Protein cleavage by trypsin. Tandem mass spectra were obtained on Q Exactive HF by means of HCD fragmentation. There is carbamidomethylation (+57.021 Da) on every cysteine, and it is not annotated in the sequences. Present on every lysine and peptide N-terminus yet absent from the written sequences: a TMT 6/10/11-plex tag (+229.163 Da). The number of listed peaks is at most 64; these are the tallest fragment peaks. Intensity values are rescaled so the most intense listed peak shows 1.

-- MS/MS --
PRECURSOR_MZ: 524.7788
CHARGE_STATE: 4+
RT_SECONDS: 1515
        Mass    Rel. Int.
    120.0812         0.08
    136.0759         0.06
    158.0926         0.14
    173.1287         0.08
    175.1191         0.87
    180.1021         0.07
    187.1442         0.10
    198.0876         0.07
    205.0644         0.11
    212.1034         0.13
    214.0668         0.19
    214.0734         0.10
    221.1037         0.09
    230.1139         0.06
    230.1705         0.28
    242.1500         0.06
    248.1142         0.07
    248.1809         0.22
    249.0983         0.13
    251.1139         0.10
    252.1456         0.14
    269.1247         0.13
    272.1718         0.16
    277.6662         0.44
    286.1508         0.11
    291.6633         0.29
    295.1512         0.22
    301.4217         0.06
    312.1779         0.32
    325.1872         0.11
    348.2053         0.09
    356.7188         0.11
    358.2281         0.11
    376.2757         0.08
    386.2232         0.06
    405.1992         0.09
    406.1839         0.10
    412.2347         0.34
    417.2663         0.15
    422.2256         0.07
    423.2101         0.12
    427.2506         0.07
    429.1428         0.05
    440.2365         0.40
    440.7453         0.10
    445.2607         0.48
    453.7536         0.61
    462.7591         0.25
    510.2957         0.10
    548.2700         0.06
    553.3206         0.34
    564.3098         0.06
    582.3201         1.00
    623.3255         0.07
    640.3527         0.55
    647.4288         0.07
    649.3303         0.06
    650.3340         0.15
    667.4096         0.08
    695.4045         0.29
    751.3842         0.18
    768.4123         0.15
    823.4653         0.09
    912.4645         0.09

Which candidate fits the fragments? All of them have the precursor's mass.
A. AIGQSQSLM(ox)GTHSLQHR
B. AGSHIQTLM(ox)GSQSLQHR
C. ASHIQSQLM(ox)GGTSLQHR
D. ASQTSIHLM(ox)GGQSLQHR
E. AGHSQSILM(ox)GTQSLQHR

(B)

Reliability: 99%
Peak annotations: b4 = 582.3201, y1 = 175.1191, b7-H2O++ = 453.7536, y5 = 640.3527, b3 = 445.2607, y3 = 440.2365, y4 = 553.3206, b6++ = 412.2347, y2 = 312.1779, b5 = 695.4045, b4++ = 291.6633, tag ion = 230.1705, b7++ = 462.7591, y2-NH3 = 295.1512, y6-NH3 = 751.3842, y6 = 768.4123, a3 = 417.2663, y1-NH3 = 158.0926, int QT-H2O = 212.1034, y3-NH3 = 423.2101, int M(ox)G = 205.0644, b2 = 358.2281, b8-H2O++ = 510.2957, b5++ = 348.2053, b6 = 823.4653, y8 = 912.4645, a5 = 667.4096, y3-H2O = 422.2256, b3-H2O = 427.2506, y5-NH3 = 623.3255, b4-H2O = 564.3098, int QT = 230.1139, int IQ = 242.1500